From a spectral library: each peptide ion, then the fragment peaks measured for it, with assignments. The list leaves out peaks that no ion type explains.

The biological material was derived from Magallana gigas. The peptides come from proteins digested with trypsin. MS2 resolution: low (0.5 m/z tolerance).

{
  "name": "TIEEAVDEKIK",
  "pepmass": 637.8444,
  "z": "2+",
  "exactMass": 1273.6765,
  "ms2": [[187.2, 22, "a2"], [215.1, 12, "b2"], [260.3, 8, "y2"], [388.4, 13, "y3"], [473.3, 11, "b4"], [499.2, 10, "y4-H2O or b9-H2O^2"], [517.3, 53, "y4"], [518.3, 14, "y4 M+1"], [521.9, 86, "y9-H2O^2"], [526.3, 18, "b5-H2O"], [530.9, 92, "y9^2"], [544.3, 12, "b5"], [587.5, 22, "y10^2"], [625.3, 13, "b6-H2O"], [628.6, 82, "p-H2O^2"], [632.4, 8, "y5"], [731.4, 54, "y6"], [732.4, 17, "y6 M+1"], [758.3, 20, "b7"], [759.5, 5, "b7 M+1"], [802.5, 50, "y7"], [803.5, 17, "y7 M+1"], [887.5, 9, "b8"], [913.6, 5, "y8-H2O"], [914.6, 5, "y8-NH3"], [931.5, 45, "y8"], [932.5, 22, "y8 M+1"], [1042.6, 14, "y9-H2O"], [1060.5, 100, "y9"], [1061.5, 47, "y9 M+1"], [1128.6, 23, "b10"], [1129.6, 10, "b10 M+1"]]
}
ID confidence: 0.99